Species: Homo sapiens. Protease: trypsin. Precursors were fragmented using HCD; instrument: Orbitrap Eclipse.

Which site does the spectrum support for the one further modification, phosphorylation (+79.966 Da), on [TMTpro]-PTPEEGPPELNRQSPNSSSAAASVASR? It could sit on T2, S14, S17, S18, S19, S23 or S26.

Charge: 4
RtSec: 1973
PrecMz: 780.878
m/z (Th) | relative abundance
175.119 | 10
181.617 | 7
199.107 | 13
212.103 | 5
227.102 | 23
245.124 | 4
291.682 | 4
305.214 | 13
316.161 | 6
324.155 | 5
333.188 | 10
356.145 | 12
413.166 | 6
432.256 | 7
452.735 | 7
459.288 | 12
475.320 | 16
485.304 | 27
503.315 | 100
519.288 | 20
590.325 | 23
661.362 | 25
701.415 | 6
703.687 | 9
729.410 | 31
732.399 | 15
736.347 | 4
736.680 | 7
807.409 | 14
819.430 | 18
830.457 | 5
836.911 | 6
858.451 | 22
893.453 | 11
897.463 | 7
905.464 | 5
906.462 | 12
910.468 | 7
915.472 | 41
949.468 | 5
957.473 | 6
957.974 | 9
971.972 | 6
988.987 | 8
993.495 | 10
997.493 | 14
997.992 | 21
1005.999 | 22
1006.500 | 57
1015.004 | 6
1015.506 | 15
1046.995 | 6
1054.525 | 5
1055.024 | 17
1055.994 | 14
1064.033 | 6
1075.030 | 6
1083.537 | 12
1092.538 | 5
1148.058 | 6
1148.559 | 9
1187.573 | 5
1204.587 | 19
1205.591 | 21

When tested against y11 at 993.495 and y13 at 1204.587, the placement at S14 holds and the placement at S17 does not. The ions y10 at 906.462, y11 at 993.495 and y13 at 1204.587 fit S14 and not S18. Checked against y9 at 819.430, y10 at 906.462 and y13 at 1204.587: S14 fits, no fit for S19. The residue carrying it is S14: [TMTpro]-PTPEEGPPELNRQS[Phospho]PNSSSAAASVASR.

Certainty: 0.99
Assigned peaks: y1 175.119, int TP 199.107, int PN 212.103, int PE 227.102, y2-NH3 245.124, intact tag 305.214, y3-NH3 316.161, int PPE 324.155, y3 333.188, int PEE 356.145, int PEEG 413.166, y4 432.256, a2 475.320, b2-H2O 485.304, b2 503.315, y5 519.288, y6 590.325, y7 661.362, a4 701.415, b4 729.410, y8 732.399, y9 819.430, a5 830.457, b5 858.451, b6-H2O 897.463, y10 906.462, b6 915.472, y19-H3PO4(2+) 957.473, y19-H3PO4(2+) M+1 957.974, y11 993.495, y20-H3PO4(2+) 1005.999, b16-H3PO4(2+) 1015.506, y21-H3PO4(2+) 1054.525, b16-NH3(2+) 1055.994, y13-NH3 1187.573, y13 1204.587, y13 M+1 1205.591